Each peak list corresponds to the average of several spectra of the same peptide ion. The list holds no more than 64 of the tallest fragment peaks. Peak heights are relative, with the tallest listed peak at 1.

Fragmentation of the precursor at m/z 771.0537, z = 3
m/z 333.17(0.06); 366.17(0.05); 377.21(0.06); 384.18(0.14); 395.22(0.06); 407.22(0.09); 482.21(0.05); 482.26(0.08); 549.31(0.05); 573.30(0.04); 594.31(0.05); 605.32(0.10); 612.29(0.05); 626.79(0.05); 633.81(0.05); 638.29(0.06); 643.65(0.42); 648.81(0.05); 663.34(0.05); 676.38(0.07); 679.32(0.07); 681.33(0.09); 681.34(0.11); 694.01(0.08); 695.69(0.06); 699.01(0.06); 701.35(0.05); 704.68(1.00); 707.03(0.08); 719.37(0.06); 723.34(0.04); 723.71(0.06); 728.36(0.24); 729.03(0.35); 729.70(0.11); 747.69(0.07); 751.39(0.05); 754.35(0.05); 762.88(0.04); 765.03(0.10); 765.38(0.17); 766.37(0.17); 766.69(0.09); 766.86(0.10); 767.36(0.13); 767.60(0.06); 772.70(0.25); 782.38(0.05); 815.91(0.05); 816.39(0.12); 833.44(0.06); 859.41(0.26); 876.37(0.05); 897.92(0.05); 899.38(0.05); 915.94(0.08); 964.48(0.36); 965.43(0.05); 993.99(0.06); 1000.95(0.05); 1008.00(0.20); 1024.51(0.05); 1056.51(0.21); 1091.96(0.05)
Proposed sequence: AGAPSPLSVSSPSSWSHAPVFSR
Certainty: 99%
Runners-up: none in contention
Modifications: none
Elemental formula: C103H155N29O32
Monoisotopic mass: 2310.1393 Da
Intensity explained: 53%
Bonds covered: 12 of 22
Residues the ladder does not order: A1-G2, P12-S16, P19-R23
Annotated peaks: 366.17 [b5-H2O], 384.18 [b5], 395.22 [int(PSPL)], 407.22 [y7++], 482.21 [int(WSHA)], 482.26 [int(PSPLS)], 594.31 [b7], 605.32 [y5], 663.34 [b8-H2O], 676.38 [y6], 679.32 [y12++], 681.34 [b8], 704.68 [y20+++], 728.36 [y21+++], 765.03 [p-H2O+++], 765.38 [p-NH3+++], 766.37 [y14++], 815.91 [y15++], 859.41 [y16++], 915.94 [y17++], 964.48 [y18++], 1008.00 [y19++], 1056.51 [y20++]

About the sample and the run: The origin of the sample is Zea mays. Precursors were fragmented using CID.